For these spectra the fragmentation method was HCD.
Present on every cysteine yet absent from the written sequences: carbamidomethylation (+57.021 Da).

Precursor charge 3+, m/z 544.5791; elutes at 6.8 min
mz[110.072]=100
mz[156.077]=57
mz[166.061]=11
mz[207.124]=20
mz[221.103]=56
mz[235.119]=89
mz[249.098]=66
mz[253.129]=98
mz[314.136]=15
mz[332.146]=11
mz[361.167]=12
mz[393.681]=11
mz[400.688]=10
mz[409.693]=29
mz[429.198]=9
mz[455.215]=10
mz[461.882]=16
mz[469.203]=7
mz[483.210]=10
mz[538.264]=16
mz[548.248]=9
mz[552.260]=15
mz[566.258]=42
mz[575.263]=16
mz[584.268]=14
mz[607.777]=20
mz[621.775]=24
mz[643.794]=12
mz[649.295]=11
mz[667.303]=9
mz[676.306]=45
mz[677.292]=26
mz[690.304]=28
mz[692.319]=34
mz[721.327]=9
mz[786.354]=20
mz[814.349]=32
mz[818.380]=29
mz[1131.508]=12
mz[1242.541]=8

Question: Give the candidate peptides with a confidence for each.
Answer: [Gln->pyro-Glu]-QHPHGHHPHGHHPH (almost certain, 99%)

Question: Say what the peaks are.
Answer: y1 (156.077), y2 (253.129), y5 (584.268), y6 (721.327), y6^2+ (361.167), y7 (818.380), y7^2+ (409.693), y10^2+ (575.263), y11^2+ (643.794), y12^2+ (692.319), y12^3+ (461.882), b2 (249.098), b4 (483.210), b6 (677.292), b7 (814.349), b11 (1242.541), b11^2+ (621.775), b12^2+ (690.304), y2-18 (235.119), a2 (221.103), a4 (455.215), a6 (649.295), a7 (786.354), int HGH (332.146), int HPHG (429.198), int HGHH (469.203), int PHGHH (566.258), immonium H (110.072)